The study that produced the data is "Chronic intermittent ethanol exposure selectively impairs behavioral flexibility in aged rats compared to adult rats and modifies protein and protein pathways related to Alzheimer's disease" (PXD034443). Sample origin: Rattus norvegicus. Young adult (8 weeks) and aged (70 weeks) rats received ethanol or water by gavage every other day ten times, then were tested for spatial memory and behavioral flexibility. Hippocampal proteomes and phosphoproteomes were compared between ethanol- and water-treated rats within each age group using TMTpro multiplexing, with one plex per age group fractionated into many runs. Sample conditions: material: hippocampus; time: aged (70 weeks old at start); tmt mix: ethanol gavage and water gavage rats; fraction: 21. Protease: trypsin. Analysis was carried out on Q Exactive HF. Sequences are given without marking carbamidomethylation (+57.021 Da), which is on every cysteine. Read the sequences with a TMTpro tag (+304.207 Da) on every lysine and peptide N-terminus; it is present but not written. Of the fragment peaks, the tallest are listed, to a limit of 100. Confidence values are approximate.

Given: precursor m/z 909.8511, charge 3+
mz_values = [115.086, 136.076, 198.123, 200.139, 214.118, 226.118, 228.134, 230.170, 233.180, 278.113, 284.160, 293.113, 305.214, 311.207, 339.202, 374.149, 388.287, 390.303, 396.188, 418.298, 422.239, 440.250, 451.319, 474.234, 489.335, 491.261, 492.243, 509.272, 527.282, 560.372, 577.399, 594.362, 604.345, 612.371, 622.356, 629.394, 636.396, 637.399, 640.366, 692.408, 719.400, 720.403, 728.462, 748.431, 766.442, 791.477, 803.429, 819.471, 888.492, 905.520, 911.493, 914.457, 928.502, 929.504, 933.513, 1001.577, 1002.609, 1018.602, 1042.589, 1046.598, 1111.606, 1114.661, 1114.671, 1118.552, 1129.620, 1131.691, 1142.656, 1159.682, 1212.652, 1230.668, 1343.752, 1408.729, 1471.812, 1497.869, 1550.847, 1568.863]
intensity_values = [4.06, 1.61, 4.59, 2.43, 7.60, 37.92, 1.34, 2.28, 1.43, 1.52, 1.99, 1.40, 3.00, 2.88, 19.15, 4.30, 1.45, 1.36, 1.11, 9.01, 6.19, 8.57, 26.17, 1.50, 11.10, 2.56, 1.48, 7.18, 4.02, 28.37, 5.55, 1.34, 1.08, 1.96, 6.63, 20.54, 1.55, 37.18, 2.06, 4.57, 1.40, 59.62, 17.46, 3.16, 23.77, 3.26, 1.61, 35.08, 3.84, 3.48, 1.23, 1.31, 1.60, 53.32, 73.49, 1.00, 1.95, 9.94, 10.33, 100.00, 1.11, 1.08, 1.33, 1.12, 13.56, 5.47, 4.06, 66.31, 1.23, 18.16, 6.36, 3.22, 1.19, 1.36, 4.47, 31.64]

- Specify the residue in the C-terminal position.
  The residue is lysine (K).

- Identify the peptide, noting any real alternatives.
  #1 LAACVNLIPQITSIYEWK [0.99]

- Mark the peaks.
  451.319	y1
637.399	y2
766.442	y3
929.504	y4
1042.589	y5
1129.620	y6
1230.668	y7
1343.752	y8
1471.812	y9
1568.863	y10
418.298	b1
489.335	b2
560.372	b3
720.403	b4
819.471	b5
933.513	b6
1046.598	b7
1159.682	b8
1497.869	b11
748.431	y3-18
911.493	y4-18
1111.606	y6-18
1212.652	y7-18
1550.847	y10-18
1142.656	b8-17
390.303	a1
692.408	a4
791.477	a5
905.520	a6
1018.602	a7
1131.691	a8
198.123	internal-PQ-28
200.139	internal-NL-28
214.118	internal-VN
226.118	internal-PQ
228.134	internal-NL
293.113	internal-YE
339.202	internal-IPQ
374.149	internal-CVN
440.250	internal-PQIT
527.282	internal-PQITS
640.366	internal-PQITSI
136.076	imm. Y
305.214	tag ion

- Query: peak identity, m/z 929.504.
  You are looking at y4 at m/z 929.504, which corresponds to the last 4 residues (YEWK), charge 1+.